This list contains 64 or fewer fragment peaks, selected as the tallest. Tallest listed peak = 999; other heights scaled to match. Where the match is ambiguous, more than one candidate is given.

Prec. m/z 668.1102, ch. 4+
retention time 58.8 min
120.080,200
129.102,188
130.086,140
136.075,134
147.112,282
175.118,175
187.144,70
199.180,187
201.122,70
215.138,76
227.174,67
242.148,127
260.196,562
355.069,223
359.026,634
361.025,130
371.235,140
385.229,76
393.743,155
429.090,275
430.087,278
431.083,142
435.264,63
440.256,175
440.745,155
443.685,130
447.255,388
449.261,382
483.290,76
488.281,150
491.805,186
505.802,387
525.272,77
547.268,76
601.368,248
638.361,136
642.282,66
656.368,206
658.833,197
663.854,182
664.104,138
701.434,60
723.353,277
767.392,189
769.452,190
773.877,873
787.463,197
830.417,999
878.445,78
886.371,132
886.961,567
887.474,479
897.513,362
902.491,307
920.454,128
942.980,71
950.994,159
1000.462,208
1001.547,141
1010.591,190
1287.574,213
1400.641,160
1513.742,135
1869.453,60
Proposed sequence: RKELELQILTEAIRNWEGDDIK
Match probability: 90%
Formula: C117H193N33O38
Precursor error: -2.5 ppm
Bonds covered: 10 of 21
Source protein: Rho guanine nucleotide exchange factor 7 (ARHGEF7, Q14155)
Residues: 454-475
Neutral mass: 2668.412 Da
Assignments: 830.417 y14++, 773.877 y13++, 886.961 y15++, 260.196 y2, 505.802 b8++, 449.261 b7++, 897.513 b7, 147.112 y1, 723.353 y12++, 656.368 b5, 658.833 y11++, 1010.591 b8, 769.452 b6, 129.102 y1-H2O, 199.180 int IL-CO, 663.854 parent-NH3++++, 440.256 b7-H2O++, 950.994 y16++, 440.745 b7-NH3++, 130.086 y1-NH3, 664.104 parent-NH3++++ isotope, 638.361 b5-H2O, 242.148 int LQ, 878.445 y15-NH3++, 547.268 y5, 385.229 b6++, 215.138 int LT, 187.144 int LT-CO, 227.174 int IL

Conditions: This one is from Homo sapiens. Proteolytic enzyme: trypsin. The data were collected using HCD fragmentation.